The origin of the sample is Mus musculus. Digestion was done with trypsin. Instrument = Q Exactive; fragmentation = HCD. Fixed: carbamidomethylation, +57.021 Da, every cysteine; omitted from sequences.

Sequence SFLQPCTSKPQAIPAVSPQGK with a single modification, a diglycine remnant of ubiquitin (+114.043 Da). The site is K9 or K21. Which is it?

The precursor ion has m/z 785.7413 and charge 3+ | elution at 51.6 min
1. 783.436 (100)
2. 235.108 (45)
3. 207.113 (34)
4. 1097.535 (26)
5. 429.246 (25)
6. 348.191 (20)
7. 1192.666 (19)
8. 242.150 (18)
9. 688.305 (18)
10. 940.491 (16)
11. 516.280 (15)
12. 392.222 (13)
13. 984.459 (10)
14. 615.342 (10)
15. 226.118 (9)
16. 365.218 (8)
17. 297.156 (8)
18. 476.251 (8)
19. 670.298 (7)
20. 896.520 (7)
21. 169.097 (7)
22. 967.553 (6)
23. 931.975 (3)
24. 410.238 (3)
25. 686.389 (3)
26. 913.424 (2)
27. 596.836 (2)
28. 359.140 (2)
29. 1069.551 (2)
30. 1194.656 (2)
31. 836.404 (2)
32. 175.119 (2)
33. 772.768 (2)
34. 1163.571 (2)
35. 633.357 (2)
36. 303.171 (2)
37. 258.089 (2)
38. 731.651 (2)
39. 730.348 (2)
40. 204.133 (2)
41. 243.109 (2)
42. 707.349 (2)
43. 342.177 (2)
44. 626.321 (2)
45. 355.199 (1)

Ion evidence (y4 at 429.246, y8 at 783.436 and y12 at 1192.666) fits K9, not K21. SFLQPCTSK[GG]PQAIPAVSPQGK, modified at K9.

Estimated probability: 99%
Matched peaks: y8 (783.436), b2 (235.108), a2 (207.113), y4 (429.246), b3 (348.191), y12 (1192.666), internal LQ (242.150), internal PCTSK[GG] (688.305), y17 2+ (940.491), y5 (516.280), y8 2+ (392.222), y6 (615.342), internal QP (226.118), internal PQA (297.156), b4 (476.251), y9 (896.520), internal PA (169.097), y10 (967.553), y17-NH3 2+ (931.975), internal PQAI (410.238), y7 (686.389), y12 2+ (596.836), internal PCT (359.140), b9 (1163.571), internal PC (258.089), b12 2+ (730.348), y2 (204.133), internal PAVS (355.199)